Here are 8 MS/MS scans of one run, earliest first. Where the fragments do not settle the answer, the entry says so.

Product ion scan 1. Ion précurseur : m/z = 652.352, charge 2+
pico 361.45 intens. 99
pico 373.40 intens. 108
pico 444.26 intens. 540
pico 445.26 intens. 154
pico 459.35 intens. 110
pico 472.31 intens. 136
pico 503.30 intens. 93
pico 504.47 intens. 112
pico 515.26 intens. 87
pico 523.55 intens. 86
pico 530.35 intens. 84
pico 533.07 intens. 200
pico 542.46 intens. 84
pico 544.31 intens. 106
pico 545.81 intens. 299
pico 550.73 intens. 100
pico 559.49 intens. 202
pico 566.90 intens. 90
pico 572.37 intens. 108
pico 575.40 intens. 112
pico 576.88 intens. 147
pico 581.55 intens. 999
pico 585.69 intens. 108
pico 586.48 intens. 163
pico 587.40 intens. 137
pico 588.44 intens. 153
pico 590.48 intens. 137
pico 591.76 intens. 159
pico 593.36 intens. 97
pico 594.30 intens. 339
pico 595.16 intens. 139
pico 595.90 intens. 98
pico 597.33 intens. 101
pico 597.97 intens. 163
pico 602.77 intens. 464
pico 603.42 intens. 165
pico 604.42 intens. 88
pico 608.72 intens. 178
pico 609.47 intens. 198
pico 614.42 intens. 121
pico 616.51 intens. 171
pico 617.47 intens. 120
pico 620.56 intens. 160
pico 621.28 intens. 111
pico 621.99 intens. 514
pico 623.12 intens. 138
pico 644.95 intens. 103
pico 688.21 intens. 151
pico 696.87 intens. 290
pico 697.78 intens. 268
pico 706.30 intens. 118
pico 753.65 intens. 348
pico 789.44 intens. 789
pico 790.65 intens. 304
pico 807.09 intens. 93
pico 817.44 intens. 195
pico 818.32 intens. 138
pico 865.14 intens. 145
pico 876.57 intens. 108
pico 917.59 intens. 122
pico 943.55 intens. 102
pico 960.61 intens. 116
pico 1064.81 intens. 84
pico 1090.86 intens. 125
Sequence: AKSGAATTTAATPR, 75% or DAAEKEGVMLIK, 10%
The fragments do not clearly separate these candidates.
Peak identities (first sequence): 373.40 y3 | 444.26 y4 | 445.26 y4 13C | 515.26 y5 | 616.51 y6 | 789.44 b9 | 960.61 y10

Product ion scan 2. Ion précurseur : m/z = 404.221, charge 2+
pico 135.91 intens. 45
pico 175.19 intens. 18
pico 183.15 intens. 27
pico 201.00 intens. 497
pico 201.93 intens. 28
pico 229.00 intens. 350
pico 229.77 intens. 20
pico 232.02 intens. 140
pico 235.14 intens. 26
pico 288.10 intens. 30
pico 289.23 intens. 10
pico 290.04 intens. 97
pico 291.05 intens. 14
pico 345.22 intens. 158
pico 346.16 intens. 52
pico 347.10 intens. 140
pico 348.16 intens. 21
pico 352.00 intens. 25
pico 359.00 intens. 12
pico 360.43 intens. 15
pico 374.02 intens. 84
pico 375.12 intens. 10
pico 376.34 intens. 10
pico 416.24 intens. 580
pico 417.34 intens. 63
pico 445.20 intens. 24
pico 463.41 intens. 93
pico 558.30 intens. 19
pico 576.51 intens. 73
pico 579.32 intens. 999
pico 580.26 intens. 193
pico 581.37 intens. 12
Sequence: DLYALGR, 95%
Peak identities: 135.91 Imm-Y | 201.00 a2 | 229.00 b2 | 232.02 y2 | 290.04 y5++ | 345.22 y3 | 347.10 y6++ | 374.02 b3-H2O | 375.12 b3-H2O 13C | 416.24 y4 | 417.34 y4 13C | 445.20 b4-H2O | 463.41 b4 | 576.51 b5 | 579.32 y5 | 580.26 y5 13C

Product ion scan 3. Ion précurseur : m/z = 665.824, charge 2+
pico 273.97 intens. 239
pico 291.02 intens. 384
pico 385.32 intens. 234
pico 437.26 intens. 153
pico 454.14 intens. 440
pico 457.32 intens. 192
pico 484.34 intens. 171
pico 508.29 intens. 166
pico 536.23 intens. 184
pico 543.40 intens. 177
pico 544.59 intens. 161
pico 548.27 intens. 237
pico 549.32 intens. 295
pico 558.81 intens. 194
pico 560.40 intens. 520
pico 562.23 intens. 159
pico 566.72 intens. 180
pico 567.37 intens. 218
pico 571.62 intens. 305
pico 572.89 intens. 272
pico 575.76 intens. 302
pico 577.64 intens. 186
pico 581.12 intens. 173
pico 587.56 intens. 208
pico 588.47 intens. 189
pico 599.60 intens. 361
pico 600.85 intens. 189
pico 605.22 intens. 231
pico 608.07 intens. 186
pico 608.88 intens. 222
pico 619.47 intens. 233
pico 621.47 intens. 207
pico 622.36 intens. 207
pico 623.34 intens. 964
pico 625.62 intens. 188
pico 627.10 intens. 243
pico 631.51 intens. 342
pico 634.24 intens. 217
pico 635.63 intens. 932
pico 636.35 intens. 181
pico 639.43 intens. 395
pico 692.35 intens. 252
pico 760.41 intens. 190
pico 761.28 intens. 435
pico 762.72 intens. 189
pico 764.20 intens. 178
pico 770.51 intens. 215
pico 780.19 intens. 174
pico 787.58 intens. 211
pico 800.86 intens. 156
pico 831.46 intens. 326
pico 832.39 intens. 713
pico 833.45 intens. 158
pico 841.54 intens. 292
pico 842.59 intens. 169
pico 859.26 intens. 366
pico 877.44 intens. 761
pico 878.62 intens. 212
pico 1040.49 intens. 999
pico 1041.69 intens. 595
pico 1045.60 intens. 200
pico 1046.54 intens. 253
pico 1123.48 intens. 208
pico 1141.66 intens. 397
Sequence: none found

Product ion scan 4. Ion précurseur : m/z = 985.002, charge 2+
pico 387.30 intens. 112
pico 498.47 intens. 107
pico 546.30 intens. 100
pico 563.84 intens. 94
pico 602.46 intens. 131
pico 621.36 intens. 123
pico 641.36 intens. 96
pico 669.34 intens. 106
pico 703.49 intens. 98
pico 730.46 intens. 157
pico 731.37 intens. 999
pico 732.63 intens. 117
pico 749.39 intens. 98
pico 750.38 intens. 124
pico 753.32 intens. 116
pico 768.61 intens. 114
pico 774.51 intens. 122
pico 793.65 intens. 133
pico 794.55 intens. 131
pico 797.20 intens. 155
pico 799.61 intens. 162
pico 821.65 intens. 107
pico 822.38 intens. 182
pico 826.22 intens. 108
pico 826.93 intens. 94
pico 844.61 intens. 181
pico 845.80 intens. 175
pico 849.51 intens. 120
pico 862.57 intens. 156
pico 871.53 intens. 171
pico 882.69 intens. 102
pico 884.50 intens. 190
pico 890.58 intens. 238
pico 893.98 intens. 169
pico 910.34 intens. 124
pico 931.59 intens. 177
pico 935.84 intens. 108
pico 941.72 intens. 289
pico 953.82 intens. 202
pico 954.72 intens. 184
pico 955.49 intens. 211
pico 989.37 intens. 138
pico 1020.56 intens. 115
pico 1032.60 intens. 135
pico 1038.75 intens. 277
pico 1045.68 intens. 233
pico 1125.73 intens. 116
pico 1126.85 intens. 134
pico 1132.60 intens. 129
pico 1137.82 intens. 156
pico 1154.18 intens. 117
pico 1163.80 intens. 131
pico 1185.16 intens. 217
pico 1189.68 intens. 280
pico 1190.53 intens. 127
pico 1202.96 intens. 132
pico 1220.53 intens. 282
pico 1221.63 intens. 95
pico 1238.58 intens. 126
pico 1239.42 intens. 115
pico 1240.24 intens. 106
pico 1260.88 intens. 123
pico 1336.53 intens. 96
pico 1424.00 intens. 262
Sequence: SVIFVSFGSGGSLPAEQMR, 90%
Peak identities: 731.37 y6 | 844.61 y7 | 931.59 y8 | 941.72 y18++ | 1038.75 b11 | 1045.68 y10 | 1125.73 b12 | 1132.60 y11 | 1189.68 y12 | 1190.53 y12 13C

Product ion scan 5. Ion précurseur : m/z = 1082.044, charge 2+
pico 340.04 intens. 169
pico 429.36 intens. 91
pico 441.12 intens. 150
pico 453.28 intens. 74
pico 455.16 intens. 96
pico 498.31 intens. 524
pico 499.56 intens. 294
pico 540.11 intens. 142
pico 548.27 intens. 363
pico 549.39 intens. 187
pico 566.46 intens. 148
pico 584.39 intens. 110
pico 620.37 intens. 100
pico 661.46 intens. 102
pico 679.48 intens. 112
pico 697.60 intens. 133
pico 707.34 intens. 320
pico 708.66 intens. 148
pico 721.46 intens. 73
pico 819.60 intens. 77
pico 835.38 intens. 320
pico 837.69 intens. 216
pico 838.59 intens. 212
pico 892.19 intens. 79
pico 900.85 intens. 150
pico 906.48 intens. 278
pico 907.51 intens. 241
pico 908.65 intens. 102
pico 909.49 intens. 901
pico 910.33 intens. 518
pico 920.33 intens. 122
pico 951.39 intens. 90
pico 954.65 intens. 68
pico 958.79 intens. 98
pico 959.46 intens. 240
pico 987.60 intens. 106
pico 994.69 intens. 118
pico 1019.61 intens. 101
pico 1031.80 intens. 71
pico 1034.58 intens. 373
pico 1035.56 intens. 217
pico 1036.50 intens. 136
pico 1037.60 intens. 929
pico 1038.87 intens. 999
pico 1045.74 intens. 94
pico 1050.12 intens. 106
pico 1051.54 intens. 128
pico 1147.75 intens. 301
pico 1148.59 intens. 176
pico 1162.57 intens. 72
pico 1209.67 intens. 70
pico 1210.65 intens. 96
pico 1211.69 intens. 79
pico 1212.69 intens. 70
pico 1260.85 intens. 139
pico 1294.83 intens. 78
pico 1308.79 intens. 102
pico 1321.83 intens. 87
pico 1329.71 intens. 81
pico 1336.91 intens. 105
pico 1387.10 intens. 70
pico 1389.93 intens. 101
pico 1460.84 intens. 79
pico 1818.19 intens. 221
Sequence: unidentified

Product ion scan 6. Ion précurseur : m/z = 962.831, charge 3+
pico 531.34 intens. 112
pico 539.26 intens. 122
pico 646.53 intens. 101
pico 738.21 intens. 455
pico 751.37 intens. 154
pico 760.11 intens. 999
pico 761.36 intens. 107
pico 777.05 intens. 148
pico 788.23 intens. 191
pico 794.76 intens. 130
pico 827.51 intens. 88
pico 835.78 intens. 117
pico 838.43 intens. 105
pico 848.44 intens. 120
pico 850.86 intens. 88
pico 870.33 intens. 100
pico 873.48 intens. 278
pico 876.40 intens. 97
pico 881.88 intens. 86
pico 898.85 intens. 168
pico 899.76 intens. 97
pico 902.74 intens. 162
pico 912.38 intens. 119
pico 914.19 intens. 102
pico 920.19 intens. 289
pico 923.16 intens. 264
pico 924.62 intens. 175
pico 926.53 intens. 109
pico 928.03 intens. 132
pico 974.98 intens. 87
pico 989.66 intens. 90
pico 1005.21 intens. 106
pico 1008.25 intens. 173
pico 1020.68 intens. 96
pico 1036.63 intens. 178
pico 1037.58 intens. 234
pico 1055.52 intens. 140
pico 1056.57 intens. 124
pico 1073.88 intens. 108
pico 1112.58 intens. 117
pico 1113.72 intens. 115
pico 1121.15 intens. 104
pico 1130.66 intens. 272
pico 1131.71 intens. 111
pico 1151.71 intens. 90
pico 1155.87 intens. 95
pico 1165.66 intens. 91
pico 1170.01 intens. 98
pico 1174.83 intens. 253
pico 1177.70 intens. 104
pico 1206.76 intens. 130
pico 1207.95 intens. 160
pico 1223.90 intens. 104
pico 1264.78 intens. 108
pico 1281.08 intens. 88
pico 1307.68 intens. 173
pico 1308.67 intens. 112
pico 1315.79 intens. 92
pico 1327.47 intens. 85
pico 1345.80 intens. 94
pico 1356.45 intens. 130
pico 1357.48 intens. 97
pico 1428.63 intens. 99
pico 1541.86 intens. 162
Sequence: VVQLVNTTSDEELLSQGLSLNDDLQR, 99%
Peak identities: 531.34 y4 | 539.26 b5 | 646.53 y5 | 760.11 y6 | 838.43 b8-NH3 | 850.86 y15++ | 873.48 y7 | 924.62 b9-H2O | 1121.15 b21++ | 1130.66 y10 | 1131.71 y10 13C | 1174.83 y21++ | 1315.79 b12 | 1345.80 y12 | 1428.63 b13 | 1541.86 b14

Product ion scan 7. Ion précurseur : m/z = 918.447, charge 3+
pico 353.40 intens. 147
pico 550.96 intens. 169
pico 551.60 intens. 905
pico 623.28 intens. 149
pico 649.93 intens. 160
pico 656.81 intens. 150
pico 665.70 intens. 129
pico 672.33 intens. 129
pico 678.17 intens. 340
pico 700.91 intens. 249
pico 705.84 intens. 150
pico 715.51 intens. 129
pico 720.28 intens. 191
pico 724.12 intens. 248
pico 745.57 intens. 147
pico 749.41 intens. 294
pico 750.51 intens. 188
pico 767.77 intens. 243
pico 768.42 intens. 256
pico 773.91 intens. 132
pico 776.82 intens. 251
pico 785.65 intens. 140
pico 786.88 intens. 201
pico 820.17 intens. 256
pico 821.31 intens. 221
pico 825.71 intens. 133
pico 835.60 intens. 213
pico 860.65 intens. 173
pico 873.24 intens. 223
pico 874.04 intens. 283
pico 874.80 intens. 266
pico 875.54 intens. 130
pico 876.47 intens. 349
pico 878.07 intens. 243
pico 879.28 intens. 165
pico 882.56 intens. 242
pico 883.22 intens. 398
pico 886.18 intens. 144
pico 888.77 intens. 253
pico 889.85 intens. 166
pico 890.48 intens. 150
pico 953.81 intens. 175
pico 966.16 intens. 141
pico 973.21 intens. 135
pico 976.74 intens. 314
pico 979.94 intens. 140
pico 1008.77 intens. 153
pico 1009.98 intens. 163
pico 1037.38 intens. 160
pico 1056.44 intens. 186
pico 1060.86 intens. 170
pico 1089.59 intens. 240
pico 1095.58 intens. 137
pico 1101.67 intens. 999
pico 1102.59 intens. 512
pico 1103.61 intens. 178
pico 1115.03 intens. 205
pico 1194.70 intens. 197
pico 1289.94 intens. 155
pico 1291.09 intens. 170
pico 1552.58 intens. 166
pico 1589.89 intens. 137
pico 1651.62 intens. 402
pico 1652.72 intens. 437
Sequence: unidentified

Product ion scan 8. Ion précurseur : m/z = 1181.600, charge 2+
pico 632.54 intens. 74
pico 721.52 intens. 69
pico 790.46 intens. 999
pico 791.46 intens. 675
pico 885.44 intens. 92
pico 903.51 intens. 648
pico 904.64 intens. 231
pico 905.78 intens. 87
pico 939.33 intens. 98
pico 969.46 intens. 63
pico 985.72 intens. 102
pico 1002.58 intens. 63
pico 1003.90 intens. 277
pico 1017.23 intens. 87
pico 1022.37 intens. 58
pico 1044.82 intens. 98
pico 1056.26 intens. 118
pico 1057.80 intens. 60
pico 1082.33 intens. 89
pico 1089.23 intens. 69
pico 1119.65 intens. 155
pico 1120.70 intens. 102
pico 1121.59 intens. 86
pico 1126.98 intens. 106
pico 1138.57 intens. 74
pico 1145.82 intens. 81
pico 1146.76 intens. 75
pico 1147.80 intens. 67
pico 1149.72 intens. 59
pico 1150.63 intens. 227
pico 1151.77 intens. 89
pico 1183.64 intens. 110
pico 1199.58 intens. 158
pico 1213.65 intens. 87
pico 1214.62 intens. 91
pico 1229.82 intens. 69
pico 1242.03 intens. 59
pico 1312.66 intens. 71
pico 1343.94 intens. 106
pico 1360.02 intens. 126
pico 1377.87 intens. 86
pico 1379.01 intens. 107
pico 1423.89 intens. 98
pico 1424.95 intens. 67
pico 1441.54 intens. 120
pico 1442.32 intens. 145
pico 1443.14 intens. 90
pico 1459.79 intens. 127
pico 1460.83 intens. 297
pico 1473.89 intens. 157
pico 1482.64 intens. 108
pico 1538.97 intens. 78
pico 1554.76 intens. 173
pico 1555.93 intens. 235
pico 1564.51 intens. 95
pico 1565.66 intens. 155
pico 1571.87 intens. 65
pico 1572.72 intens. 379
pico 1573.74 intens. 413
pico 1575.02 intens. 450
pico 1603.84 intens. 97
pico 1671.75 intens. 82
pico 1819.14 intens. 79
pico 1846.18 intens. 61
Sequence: EDVLSASSPVDLFVLPGQAFDR, 90%
Peak identities: 790.46 y7 | 885.44 y8-H2O | 903.51 y8 | 904.64 y8 13C | 1002.58 y9 | 1149.72 y10 | 1213.65 b12 | 1377.87 y12 | 1459.79 b14 | 1554.76 b15-H2O | 1572.72 b15 | 1573.74 y14 | 1819.14 y17

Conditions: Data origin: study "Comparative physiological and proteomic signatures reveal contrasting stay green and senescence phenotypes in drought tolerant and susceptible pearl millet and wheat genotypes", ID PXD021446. The study covers Triticum aestivum and [Pennisetum] glaucum subsp. monodii. SDS/phenol protein extraction, SDS-PAGE pre-fractionation, in-gel trypsin digestion; 1 µg peptides on EASY-Spray C18 50 cm column, 90 min gradient, nESI-MS/MS on LTQ Orbitrap Elite, top-20 CID data-dependent acquisition; NSAF label-free quantification. The sample: extract: total protein, SDS-PAGE pre-fractionated, in-gel tryptic digest. The protease here was trypsin. Acquisition: CID on LTQ Orbitrap Elite. MS2 resolution: low (0.5 m/z tolerance).